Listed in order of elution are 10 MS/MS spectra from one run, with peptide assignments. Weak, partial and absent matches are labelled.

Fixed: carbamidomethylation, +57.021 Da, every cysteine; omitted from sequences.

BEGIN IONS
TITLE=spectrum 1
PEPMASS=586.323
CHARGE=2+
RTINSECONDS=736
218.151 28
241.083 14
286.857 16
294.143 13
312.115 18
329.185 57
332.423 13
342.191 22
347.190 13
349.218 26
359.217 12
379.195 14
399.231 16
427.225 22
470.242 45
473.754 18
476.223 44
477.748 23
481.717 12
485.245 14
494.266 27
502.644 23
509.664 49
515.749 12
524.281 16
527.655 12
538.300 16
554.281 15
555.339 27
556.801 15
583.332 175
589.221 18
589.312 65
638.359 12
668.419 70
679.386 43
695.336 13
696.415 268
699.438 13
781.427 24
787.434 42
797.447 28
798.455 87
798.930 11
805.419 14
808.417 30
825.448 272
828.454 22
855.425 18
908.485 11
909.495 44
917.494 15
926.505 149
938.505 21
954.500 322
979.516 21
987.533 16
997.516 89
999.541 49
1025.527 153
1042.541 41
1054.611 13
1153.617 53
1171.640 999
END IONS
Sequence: RANQLIEEAK (high, 99%)
Precursor neutral mass: 1170.631 Da
Ion assignments: 218.151 is y2 | 329.185 is y3-H2O | 342.191 is b3 | 347.190 is y3 | 427.225 is internal ANQL | 470.242 is b4 | 476.223 is y4 | 477.748 is b8²⁺ | 583.332 is b5 | 589.312 is y5 | 668.419 is a6 | 679.386 is b6-NH3 | 696.415 is b6 | 808.417 is b7-NH3 | 825.448 is b7 | 926.505 is y8-H2O | 954.500 is b8 | 997.516 is y9-H2O | 1025.527 is b9 | 1171.640 is prec

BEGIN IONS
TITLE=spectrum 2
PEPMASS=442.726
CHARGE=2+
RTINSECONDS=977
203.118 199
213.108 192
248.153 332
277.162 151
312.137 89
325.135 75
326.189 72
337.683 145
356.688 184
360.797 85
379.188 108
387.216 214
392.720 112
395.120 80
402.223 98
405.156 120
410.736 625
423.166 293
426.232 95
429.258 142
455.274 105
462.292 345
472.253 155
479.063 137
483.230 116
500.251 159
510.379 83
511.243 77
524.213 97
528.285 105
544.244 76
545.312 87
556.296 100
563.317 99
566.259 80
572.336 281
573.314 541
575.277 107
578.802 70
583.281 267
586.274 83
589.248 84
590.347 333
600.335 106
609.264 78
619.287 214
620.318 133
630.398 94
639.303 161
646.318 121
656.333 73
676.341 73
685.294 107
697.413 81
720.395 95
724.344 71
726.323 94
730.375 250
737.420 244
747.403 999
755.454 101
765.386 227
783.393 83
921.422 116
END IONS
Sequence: M(ox)FQTITK (fairly high, 95%)
Precursor neutral mass: 883.437 Da
Ion assignments: 405.156 is b3-H2O | 423.166 is b3 | 462.292 is y4 | 524.213 is b4 | 572.336 is y5-H2O | 573.314 is y5-NH3 | 590.347 is y5 | 619.287 is b5-H2O | 720.395 is y6-NH3 | 737.420 is y6

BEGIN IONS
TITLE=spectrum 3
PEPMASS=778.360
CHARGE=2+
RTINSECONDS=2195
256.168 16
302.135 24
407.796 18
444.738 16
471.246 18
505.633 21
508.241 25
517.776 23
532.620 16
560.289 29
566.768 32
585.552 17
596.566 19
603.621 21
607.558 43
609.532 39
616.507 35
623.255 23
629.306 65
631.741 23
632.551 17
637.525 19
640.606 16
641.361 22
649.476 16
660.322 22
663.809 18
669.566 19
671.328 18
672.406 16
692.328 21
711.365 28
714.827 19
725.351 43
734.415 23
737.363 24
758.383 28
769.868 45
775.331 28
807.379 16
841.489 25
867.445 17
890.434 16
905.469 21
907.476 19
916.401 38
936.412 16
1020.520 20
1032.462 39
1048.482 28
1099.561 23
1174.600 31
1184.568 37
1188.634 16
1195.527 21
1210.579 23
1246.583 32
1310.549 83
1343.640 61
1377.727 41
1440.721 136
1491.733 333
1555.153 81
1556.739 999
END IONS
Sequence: DVSAYDRAGLM(ox)DVK (fairly high, 90%)
Precursor neutral mass: 1554.705 Da
Ion assignments: 302.135 is b3 | 444.738 is y8-NH3²⁺ | 508.241 is y4 | 671.328 is y12²⁺ | 769.868 is prec-NH3²⁺ | 807.379 is b7 | 841.489 is y8-CH4SO | 1020.520 is y9 | 1195.527 is b11 | 1310.549 is b12 | 1440.721 is y13

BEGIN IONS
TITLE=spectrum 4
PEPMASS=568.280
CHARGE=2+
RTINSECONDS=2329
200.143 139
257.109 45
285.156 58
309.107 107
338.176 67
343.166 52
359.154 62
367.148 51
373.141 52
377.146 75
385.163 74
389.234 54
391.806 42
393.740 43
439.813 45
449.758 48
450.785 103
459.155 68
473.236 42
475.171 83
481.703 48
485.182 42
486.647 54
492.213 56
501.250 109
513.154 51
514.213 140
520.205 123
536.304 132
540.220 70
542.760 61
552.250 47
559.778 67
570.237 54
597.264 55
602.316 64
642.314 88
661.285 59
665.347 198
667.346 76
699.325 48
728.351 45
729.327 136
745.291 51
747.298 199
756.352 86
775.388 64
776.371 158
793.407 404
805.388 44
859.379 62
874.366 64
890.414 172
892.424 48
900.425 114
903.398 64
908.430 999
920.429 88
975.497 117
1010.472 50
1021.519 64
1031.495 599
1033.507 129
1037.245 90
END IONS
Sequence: NLDQEFIEK (high, 99%)
Precursor neutral mass: 1134.545 Da
Ion assignments: 343.166 is b3 | 389.234 is y3 | 520.205 is internal DQEF | 536.304 is y4 | 559.778 is prec-NH3²⁺ | 665.347 is y5 | 729.327 is b6-H2O | 775.388 is y6-H2O | 776.371 is y6-NH3 | 793.407 is y6 | 890.414 is y7-H2O | 908.430 is y7 | 1021.519 is y8

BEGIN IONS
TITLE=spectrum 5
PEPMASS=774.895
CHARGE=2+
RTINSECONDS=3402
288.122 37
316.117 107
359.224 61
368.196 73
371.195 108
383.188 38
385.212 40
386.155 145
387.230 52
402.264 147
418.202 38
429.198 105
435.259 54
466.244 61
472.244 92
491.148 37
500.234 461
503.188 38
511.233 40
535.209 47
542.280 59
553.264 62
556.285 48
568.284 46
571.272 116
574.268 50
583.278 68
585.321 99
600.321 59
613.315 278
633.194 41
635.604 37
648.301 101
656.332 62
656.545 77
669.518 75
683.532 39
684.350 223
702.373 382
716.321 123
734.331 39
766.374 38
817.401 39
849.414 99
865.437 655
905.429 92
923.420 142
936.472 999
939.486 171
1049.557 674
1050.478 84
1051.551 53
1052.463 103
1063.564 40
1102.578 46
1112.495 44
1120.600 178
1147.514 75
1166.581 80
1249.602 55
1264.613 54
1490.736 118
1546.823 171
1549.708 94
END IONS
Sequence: ALDEAIAYGNEIAAK (fairly high, 90%)
Precursor neutral mass: 1547.775 Da
Ion assignments: 402.264 is y4 | 429.198 is b4 | 500.234 is b5 | 585.321 is a6 | 613.315 is b6 | 684.350 is b7 | 702.373 is y7 | 766.374 is prec-NH3²⁺ | 865.437 is y8 | 936.472 is y9 | 1049.557 is y10 | 1102.578 is y11-H2O | 1120.600 is y11 | 1147.514 is b11

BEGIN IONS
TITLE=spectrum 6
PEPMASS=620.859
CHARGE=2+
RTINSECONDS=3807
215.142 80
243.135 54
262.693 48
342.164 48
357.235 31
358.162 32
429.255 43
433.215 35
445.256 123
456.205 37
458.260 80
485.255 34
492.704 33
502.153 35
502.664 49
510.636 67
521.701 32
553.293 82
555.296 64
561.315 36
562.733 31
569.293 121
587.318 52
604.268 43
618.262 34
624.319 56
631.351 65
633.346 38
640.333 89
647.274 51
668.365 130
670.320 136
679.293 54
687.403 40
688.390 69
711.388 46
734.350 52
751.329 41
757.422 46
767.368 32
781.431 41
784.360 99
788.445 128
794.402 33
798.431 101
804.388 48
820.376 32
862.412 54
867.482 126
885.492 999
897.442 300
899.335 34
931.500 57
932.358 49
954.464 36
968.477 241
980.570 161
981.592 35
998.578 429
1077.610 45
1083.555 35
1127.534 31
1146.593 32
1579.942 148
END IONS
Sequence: ELLPTLEQVAK (fairly high, 90%)
Precursor neutral mass: 1239.703 Da
Ion assignments: 215.142 is a2 | 243.135 is b2 | 687.403 is y6 | 788.445 is y7 | 867.482 is y8-H2O | 885.492 is y8 | 980.570 is y9-H2O | 998.578 is y9

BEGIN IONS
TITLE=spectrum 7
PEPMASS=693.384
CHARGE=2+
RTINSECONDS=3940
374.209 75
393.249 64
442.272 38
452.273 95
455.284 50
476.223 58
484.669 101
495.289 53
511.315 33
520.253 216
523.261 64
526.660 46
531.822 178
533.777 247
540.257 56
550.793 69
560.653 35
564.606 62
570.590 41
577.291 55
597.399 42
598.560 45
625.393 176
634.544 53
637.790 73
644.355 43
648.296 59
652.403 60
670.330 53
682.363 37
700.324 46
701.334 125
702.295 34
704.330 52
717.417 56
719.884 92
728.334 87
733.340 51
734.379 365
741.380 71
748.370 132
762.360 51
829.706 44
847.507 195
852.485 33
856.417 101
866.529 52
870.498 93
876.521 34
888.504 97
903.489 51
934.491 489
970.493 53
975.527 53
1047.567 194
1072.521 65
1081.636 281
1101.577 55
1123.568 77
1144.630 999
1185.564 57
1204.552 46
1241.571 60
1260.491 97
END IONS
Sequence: LQPLSLTIPM(ox)TR (fairly high, 90%)
Precursor neutral mass: 1384.753 Da
Ion assignments: 520.253 is y4 | 652.403 is b6 | 734.379 is y6 | 866.529 is b8 | 870.498 is y8-CH4SO | 934.491 is y8 | 1047.567 is y9 | 1144.630 is y10

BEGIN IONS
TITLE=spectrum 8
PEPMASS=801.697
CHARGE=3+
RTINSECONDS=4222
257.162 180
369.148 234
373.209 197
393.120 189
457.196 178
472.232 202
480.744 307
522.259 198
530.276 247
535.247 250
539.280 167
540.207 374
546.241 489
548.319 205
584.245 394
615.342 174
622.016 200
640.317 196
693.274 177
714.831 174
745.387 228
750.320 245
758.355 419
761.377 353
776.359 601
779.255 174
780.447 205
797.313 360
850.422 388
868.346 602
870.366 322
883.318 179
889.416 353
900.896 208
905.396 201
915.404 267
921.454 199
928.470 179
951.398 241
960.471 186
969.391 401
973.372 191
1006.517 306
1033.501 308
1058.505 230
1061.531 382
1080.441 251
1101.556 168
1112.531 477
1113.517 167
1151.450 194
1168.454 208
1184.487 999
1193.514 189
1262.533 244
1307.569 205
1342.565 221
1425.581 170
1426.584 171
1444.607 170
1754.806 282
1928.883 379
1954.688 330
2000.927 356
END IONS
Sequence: AQGEAFTALATSASQTAM(ox)DEMQK (medium, 75%); alternatively AQGEAFTALATSASQTAMDEM(ox)QK (very low, 15%)
Precursor neutral mass: 2402.069 Da
Ion assignments (best match): 373.209 is internal LATS | 457.196 is b5 | 535.247 is y4 | 584.245 is y10-NH3²⁺ | 758.355 is b8-H2O | 776.359 is b8 | 797.313 is y6 | 868.346 is y7 | 905.396 is y8-CH4SO | 951.398 is y8-H2O | 960.471 is b10 | 969.391 is y8 | 1061.531 is b11 | 1080.441 is y9-NH3 | 1184.487 is y10 | 1342.565 is y12 | 1425.581 is y13-H2O | 1426.584 is y13-NH3 | 1928.883 is y18-H2O | 2000.927 is y19-NH3

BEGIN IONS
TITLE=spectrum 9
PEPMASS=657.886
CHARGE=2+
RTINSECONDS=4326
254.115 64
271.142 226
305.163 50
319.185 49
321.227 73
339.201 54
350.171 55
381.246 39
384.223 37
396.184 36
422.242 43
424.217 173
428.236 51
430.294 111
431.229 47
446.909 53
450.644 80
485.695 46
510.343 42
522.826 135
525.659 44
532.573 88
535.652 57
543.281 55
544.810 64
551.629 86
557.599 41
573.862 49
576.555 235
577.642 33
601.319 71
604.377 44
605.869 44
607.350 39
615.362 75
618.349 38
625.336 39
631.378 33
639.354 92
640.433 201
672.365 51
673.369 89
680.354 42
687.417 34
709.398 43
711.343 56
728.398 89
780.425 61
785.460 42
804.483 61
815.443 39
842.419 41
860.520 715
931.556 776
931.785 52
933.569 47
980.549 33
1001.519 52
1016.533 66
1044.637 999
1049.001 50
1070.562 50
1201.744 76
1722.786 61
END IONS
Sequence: NGVIAGYPLIGLK (fairly high, 90%)
Precursor neutral mass: 1313.757 Da
Ion assignments: 254.115 is b3-NH3 | 271.142 is b3 | 381.246 is internal PLIG | 384.223 is b4 | 422.242 is y8-NH3²⁺ | 430.294 is y4 | 431.229 is internal GYPL | 522.826 is y10²⁺ | 640.433 is y6 | 860.520 is y8 | 931.556 is y9 | 980.549 is b10-H2O | 1044.637 is y10

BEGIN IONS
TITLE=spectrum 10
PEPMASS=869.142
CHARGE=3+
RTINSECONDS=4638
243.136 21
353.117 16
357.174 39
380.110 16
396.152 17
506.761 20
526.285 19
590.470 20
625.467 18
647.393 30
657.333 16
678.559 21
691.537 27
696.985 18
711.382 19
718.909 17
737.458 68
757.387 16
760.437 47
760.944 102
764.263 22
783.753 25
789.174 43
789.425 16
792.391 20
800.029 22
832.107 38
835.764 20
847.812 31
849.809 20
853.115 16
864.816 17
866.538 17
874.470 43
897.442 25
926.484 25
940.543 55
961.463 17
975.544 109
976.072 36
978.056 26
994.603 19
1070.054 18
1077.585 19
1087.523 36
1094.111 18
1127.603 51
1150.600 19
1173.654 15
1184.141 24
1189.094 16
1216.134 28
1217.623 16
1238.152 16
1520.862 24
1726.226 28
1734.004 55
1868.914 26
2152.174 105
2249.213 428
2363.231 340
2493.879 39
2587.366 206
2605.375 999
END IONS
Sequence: LENPSDAM(ox)VLPEVISKEPLGPVVR (fairly high, 90%)
Precursor neutral mass: 2604.404 Da
Ion assignments: 243.136 is b2 | 357.174 is b3 | 526.285 is internal PEVIS | 647.393 is y12²⁺ | 737.458 is y7 | 760.437 is y14²⁺ | 866.538 is y16²⁺ | 975.544 is y18²⁺ | 994.603 is y9 | 1216.134 is b23²⁺ | 1238.152 is y23-NH3²⁺ | 1868.914 is b17 | 2152.174 is y20 | 2249.213 is y21 | 2363.231 is y22 | 2605.375 is prec

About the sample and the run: Protease used: trypsin. Measurements were performed with timsTOF Pro as the instrument.